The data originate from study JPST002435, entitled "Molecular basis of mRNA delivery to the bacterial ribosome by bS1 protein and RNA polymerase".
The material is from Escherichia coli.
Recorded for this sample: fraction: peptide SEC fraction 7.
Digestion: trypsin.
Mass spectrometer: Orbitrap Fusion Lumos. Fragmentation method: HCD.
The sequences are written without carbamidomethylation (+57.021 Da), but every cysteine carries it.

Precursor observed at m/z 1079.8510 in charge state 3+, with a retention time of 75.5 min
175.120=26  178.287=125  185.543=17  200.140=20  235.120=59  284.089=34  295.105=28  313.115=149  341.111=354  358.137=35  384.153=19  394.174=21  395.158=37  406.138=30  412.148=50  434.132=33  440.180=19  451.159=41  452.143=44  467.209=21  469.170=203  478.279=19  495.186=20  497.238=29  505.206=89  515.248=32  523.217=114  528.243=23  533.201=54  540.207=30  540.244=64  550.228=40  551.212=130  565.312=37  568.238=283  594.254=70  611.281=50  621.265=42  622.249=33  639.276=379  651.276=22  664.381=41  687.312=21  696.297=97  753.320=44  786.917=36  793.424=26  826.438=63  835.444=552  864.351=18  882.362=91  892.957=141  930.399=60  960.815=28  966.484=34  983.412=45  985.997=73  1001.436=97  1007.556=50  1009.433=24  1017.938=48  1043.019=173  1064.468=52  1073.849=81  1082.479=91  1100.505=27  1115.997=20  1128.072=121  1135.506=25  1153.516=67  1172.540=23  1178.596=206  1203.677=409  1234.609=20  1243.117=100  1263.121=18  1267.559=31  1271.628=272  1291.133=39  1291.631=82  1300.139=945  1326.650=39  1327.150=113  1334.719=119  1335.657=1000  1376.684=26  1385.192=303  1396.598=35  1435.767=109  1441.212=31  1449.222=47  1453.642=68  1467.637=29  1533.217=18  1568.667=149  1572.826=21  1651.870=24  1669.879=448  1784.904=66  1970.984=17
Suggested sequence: GD[-18.0106]GEQVAGGETVANWDPHTMPVITEVSGFVR (toss-up); alternatively GDGE[-18.0106]QVAGGETVANWDPHTMPVITEVSGFVR (long shot)
These differ only in where the modification sits.
Protein's organism: Escherichia coli
Precursor neutral mass: 3236.531 Da
Fragment ions (first sequence): [(175.120, "y1"), (478.279, "y4"), (565.312, "y5"), (664.381, "y6"), (793.424, "y7"), (1007.556, "y9"), (1203.677, "y11"), (1334.719, "y12"), (1435.767, "y13"), (1572.826, "y14"), (786.917, "y14 2+"), (1669.879, "y15"), (835.444, "y15 2+"), (1784.904, "y16"), (892.957, "y16 2+"), (1970.984, "y17"), (985.997, "y17 2+"), (1043.019, "y18 2+"), (1128.072, "y20 2+"), (1178.596, "y21 2+"), (1243.117, "y22 2+"), (1271.628, "y23 2+"), (1300.139, "y24 2+"), (1335.657, "y25 2+"), (1385.192, "y26 2+"), (1449.222, "y27 2+"), (341.111, "b4"), (469.170, "b5"), (568.238, "b6"), (639.276, "b7"), (696.297, "b8"), (753.320, "b9"), (882.362, "b10"), (983.412, "b11"), (1082.479, "b12"), (1153.516, "b13"), (1267.559, "b14"), (1453.642, "b15"), (1568.667, "b16"), (1017.938, "b20 2+"), (1115.997, "b22 2+"), (1172.540, "b23 2+"), (1651.870, "y15-H2O"), (826.438, "y15-H2O 2+"), (1234.609, "y22-NH3 2+"), (1263.121, "y23-NH3 2+"), (1291.133, "y24-H2O 2+"), (1291.631, "y24-NH3 2+"), (1326.650, "y25-H2O 2+"), (1327.150, "y25-NH3 2+"), (1376.684, "y26-NH3 2+"), (451.159, "b5-H2O"), (452.143, "b5-NH3"), (550.228, "b6-H2O"), (551.212, "b6-NH3"), (621.265, "b7-H2O"), (622.249, "b7-NH3"), (864.351, "b10-H2O"), (1064.468, "b12-H2O"), (1135.506, "b13-H2O"), (1009.433, "b20-NH3 2+"), (313.115, "a4"), (540.244, "a6"), (611.281, "a7"), (1073.849, "parent-H2O 3+"), (235.120, "int. PH"), (284.089, "int. D[-18.0106]GE"), (412.148, "int. D[-18.0106]GEQ"), (467.209, "int. PHTM")]